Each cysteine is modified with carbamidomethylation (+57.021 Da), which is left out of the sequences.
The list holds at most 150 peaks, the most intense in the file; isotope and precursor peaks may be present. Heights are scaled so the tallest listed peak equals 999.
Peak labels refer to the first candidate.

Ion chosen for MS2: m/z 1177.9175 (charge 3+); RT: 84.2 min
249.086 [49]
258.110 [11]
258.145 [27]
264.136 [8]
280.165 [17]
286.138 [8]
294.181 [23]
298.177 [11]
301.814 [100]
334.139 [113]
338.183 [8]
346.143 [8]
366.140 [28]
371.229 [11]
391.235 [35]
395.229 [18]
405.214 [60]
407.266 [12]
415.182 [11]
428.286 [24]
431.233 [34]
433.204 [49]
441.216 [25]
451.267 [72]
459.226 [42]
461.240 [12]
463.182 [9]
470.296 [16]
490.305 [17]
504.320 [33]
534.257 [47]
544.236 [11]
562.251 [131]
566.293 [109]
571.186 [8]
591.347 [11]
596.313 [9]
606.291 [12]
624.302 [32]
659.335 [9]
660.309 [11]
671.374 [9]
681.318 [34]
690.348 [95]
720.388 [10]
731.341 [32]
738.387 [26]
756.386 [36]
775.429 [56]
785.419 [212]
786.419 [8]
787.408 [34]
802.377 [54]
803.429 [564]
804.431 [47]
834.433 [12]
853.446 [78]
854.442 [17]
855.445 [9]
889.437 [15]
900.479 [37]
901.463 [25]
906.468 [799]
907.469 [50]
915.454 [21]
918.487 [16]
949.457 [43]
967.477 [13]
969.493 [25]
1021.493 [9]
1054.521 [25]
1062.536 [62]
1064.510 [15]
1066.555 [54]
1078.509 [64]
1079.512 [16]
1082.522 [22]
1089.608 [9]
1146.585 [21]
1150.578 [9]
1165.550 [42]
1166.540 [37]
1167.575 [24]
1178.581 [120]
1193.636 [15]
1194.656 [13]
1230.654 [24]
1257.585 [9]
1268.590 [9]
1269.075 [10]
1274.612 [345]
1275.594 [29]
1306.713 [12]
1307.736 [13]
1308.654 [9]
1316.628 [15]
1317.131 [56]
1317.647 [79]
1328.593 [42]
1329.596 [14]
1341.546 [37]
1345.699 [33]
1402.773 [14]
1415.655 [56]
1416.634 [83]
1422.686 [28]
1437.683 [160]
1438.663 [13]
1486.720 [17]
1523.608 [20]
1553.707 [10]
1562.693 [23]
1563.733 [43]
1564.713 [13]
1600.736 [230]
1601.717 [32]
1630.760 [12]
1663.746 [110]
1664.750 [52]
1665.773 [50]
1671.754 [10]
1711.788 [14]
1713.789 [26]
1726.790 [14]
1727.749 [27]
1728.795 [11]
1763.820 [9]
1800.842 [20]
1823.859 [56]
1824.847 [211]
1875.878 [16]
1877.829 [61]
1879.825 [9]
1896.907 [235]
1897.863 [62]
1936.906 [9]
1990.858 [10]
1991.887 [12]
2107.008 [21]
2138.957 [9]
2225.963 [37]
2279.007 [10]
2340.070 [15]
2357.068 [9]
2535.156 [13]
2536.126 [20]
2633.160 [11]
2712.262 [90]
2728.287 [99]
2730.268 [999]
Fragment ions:
y2 338.18
y3 451.27
y4 566.29
y5 681.32
y6++ 405.21
y7 906.47
y8 1021.49
y9 1078.51
y10 1165.55
y11 1328.59
y12 1415.66
y13 1562.69
y14 1663.75
y17 1991.89
y18 2138.96
y19 2225.96
y22 2535.16
y23++ 1316.63
b3 334.14
b4 433.20
b5 562.25
b6 690.35
b7 803.43
b8 900.48
b11 1193.64
b12 1306.71
y7-NH3 889.44
y24-NH3 2712.26
b5-H2O 544.24
b7-H2O 785.42
a5 534.26
a7 775.43
int ADV 286.14
int PPV 294.18
int EKL 371.23
int PPPV 391.24
int PPVL 407.27
int ADVE 415.18
int VEKL 470.30
int PPPVL 504.32
int PPPVLS 591.35
int PVLSFD 659.34
b7-H2O isotope 786.42
b7 isotope 804.43
y7 isotope 907.47
y9 isotope 1079.51
y11 isotope 1329.60
y14 isotope 1664.75
Assignment: FADVEKLPPPVLSFDNVTFSYSGDPKDDLYR, probability 99%
Mods: none; Molecular formula: C163H239N37O51; Theoretical neutral mass: 3530.7246 Da; Error: +1.7 ppm; Share of listed intensity explained: 41%; Protein match: ABC transporter domain-containing protein (SMACR_05099, A0A8S8ZWU8); Location: 381-411; Taxon: Sordaria macrospora; Precursor neutral mass: 3530.731 Da

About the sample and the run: Sampled organism(s): Sordaria macrospora. The sample: strain: R19027 (wild type); genotype: wild type; genome: PRJNA391581; material: mycelium; time: 7 days; medium: BMM liquid medium; method: trypsin digestion, pH 8. For digestion, trypsin was used.